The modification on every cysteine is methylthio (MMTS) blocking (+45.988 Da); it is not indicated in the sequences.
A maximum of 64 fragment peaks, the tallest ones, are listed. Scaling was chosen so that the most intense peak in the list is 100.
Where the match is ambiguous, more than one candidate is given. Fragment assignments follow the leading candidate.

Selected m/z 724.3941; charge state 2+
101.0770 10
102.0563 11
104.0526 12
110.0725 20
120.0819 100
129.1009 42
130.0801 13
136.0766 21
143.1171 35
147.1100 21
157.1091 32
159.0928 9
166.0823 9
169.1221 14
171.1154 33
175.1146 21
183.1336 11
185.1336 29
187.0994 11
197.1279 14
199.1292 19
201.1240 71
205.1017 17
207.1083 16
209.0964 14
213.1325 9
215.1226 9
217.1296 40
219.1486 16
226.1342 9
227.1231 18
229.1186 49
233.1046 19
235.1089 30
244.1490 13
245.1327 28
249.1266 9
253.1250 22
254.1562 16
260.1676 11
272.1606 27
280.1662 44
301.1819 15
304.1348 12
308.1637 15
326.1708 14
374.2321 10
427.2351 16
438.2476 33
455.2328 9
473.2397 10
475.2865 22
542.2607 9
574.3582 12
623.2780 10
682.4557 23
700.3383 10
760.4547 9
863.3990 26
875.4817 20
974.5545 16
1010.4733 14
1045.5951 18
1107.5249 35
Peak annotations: M immonium = 104.0526; y1-H2O = 129.1009; a2 = 143.1171; y1 = 147.1100; b2 = 171.1154; b3 = 272.1606; y8 2+ = 438.2476; y4 = 475.2865; y5 = 574.3582; y7 = 760.4547; y8 = 875.4817; y9 = 974.5545; y10 = 1045.5951
ID: GITMAVDSVVTNLK, 0.99
Modifications: none
Chemical formula: C62H110N16O21S
Intensity explained: 22%
Backbone bonds with an ion: 9 of 13
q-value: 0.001
Neutral mass: 1446.774 Da

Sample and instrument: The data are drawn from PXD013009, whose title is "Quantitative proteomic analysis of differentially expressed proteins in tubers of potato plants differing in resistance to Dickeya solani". Sample from Solanum tuberosum. The study compares tuber proteomes of potato cultivars and diploid Solanum hybrid clones that are highly resistant or susceptible to the soft-rot bacterium Dickeya solani. Tubers were wounded and inoculated with bacteria, mock-inoculated with water, or left intact, and sampled 8 hours later for label-free proteomics. Recorded for this sample: material: tuber tissue. Digestion of the proteins employed trypsin. Measurements were performed with Q Exactive as the instrument.